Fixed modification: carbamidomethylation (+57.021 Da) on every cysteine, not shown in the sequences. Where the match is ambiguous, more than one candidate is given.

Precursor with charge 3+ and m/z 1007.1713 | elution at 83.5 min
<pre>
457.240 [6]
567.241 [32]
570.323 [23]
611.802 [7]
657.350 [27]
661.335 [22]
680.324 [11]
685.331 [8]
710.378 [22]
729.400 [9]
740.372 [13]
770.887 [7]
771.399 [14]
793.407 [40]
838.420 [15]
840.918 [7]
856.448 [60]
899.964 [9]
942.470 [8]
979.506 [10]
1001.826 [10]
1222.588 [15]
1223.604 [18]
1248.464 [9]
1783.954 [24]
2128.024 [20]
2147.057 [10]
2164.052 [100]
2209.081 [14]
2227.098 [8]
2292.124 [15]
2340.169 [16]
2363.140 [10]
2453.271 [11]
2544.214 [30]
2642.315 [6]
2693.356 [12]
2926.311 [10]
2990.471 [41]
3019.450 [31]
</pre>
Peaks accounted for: [(2164.052, "y21"), (856.448, "b8"), (793.407, "y7"), (567.241, "y5"), (657.350, "b6"), (570.323, "b5"), (661.335, "y12++"), (710.378, "b7-H2O"), (2128.024, "b21"), (2340.169, "b23"), (2292.124, "y22"), (1222.588, "y11"), (2209.081, "b22-H2O"), (740.372, "y14++"), (2453.271, "b24"), (680.324, "y6"), (2363.140, "y23"), (979.506, "y9"), (2147.057, "y21-NH3"), (2227.098, "b22"), (611.802, "y11++"), (457.240, "b4")]
Likeliest peptide: NTLQLSAQPGSLCGLSAVDQSVLIM[+15.9949]ESGK
Probability correct: 90%
Molecular formula: C126H215N35O46S2; Calculated mass: 3018.5002 Da; Precursor error: -2.7 ppm; Share of listed intensity explained: 65%; Bonds covered: 13 of 28; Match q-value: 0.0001; Observed mass: 3018.492 Da; Residues the ladder does not order: N1-Q4, P9-L15, S16-A17, D19-Q20, M25-K29

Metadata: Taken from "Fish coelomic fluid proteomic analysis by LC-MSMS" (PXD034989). Peptides were produced with trypsin as the protease. The measurements were made on timsTOF Pro.